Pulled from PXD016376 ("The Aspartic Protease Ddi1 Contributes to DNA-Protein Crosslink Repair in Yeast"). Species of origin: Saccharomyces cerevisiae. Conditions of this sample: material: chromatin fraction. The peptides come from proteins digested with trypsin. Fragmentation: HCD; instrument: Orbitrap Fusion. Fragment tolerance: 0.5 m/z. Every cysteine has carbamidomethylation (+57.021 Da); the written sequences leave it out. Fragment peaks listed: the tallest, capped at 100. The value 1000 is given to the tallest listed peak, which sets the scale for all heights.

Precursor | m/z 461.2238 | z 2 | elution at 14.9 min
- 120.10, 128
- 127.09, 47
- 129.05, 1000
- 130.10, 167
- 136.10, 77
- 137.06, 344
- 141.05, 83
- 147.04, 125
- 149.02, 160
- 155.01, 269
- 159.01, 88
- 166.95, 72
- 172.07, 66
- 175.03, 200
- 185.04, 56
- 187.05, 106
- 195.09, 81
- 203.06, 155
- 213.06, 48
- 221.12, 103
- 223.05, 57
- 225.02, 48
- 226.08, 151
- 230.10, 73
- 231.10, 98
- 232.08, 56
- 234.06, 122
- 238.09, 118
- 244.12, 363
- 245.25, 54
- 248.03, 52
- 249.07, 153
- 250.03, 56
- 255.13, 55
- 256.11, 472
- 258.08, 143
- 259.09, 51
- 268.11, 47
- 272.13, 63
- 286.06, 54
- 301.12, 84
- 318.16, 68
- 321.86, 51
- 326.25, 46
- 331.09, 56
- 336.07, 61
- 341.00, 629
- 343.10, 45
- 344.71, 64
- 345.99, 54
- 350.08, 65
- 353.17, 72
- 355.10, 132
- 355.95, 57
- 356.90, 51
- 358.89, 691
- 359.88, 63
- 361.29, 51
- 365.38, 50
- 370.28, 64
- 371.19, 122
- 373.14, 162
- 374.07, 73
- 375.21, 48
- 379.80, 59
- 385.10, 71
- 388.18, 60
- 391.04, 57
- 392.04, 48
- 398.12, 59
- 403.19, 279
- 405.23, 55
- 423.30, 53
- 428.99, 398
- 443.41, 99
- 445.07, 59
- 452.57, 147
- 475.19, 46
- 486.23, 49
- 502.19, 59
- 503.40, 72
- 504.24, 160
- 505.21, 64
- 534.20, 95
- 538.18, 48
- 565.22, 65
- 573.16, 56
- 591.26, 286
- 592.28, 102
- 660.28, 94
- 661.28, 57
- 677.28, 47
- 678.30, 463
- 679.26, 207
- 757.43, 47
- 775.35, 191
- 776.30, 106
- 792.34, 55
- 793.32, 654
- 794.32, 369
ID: GADSSTFTK(+8) (confidence 0.99)
Mods: a heavy SILAC label on K9 | Molecular formula: C32[13C]6H60N8[15N]2O16 | Theoretical neutral mass: 920.4331 Da | Explained intensity: 44% | Taxon: Saccharomyces cerevisiae | Neutral mass: 920.433 Da | Residues the ladder does not order: G1-A2
Peak assignments: 120.10 (imm. F); 129.05 (b2); 137.06 (y1-H2O); 155.01 (y1); 226.08 (b3-H2O); 238.09 (y2-H2O); 244.12 (b3); 256.11 (y2); 331.09 (b4); 403.19 (y3); 486.23 (y4-H2O); 504.24 (y4); 505.21 (y4 13C); 591.26 (y5); 592.28 (y5 13C); 660.28 (y6-H2O); 678.30 (y6); 679.26 (y6 13C); 775.35 (y7-H2O); 793.32 (y7); 794.32 (y7 13C)